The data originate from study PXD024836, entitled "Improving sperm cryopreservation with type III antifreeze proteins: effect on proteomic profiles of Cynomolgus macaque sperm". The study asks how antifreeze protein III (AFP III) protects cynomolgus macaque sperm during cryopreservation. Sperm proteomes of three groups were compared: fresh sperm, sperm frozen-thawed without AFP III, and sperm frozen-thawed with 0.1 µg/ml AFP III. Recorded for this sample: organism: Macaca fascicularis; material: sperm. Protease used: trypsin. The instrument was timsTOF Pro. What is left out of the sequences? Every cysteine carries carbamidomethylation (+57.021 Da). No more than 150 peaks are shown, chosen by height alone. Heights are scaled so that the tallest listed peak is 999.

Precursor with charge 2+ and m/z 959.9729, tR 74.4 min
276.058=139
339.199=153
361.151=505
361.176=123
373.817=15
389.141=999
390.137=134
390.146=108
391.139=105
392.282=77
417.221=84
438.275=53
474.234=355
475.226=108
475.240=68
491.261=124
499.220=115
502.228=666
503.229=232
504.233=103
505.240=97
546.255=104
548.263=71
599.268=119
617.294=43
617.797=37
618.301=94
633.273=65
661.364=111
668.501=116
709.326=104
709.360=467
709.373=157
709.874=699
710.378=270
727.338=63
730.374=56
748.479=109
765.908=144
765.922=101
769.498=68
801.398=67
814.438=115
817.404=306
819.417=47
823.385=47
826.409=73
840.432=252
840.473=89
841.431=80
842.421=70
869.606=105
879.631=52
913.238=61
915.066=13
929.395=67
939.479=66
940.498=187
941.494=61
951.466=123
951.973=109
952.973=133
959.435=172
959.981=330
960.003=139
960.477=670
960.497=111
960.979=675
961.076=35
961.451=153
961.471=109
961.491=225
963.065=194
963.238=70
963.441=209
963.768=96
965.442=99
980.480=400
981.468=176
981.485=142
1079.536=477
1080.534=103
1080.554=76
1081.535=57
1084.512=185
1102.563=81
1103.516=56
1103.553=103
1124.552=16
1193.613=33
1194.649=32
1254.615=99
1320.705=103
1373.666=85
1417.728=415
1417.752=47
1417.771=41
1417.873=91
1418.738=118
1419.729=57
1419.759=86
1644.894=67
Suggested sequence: CDILPQLVYSLAEQNR - almost certain, 99%
PTMs: only the fixed ones
Precursor mass error: -15.9 ppm
Cleavages seen: 12 of 15
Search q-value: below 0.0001
Neutral mass: 1917.931 Da
Order not shown by the fragments: C1-D2, Q14-R16
Fragment matches:
417.221: y(3)
546.255: y(4)
617.294: y(5)
730.374: y(6)
817.404: y(7)
980.480: y(8)
1079.536: y(9)
1320.705: y(11)
1417.752: y(12)
709.373: y(12)^2
765.922: y(13)^2
276.058: b(2)
389.141: b(3)
502.228: b(4)
727.338: b(6)
840.432: b(7)
939.479: b(8)
1102.563: b(9)
963.441: y(8)-NH3
709.326: b(6)-H2O
823.385: b(7)-NH3
361.151: a(3)
474.234: a(4)
951.466: precursor-NH3^2
959.981: precursor^2
339.199: int. LPQ
390.146: b(3) isotope
475.240: a(4) isotope
503.229: b(4) isotope
504.233: b(4) 2nd isotope
841.431: b(7) isotope
951.973: precursor-NH3^2 isotope
960.477: precursor^2 isotope
960.979: precursor^2 2nd isotope
981.485: y(8) isotope
1080.534: y(9) isotope
1081.535: y(9) 2nd isotope